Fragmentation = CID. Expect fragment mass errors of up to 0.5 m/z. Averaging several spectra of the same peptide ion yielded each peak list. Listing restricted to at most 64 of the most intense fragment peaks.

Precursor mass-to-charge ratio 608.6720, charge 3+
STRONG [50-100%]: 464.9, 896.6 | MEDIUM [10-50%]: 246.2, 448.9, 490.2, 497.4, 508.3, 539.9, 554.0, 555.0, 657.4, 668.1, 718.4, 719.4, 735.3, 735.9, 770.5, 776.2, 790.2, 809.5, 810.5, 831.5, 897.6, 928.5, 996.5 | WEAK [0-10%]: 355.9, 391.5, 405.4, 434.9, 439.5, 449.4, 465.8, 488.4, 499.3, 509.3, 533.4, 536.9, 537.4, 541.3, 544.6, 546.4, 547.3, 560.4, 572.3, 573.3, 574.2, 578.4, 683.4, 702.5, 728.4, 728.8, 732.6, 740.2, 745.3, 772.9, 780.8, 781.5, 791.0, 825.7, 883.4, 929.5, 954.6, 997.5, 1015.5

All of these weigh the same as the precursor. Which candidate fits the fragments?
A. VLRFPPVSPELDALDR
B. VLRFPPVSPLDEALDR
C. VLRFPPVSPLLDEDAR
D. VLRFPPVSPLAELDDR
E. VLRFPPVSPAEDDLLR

C, namely VLRFPPVSPLLDEDAR. The b and y ions that match come to 14 for A, 15 for B, 20 for C, 15 for D and 13 for E.

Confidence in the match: 99%
Marked peaks:
ion	m/z
y8²⁺	464.9
b8	896.6
y9²⁺	508.3
y6	718.4
b10²⁺	554.0
b7	809.5
y8	928.5
b8 13C	897.6
b8²⁺	448.9
y2	246.2
b14²⁺	790.2
y4	490.2
b9²⁺	497.4
b7 13C	810.5
y6 13C	719.4
b12²⁺	668.1
y7	831.5
y8 13C	929.5
a4 or b9-H2O²⁺	488.4
y9	1015.5
b13²⁺	732.6
b7²⁺	405.4
b15²⁺	825.7
b6²⁺	355.9
y13²⁺	728.4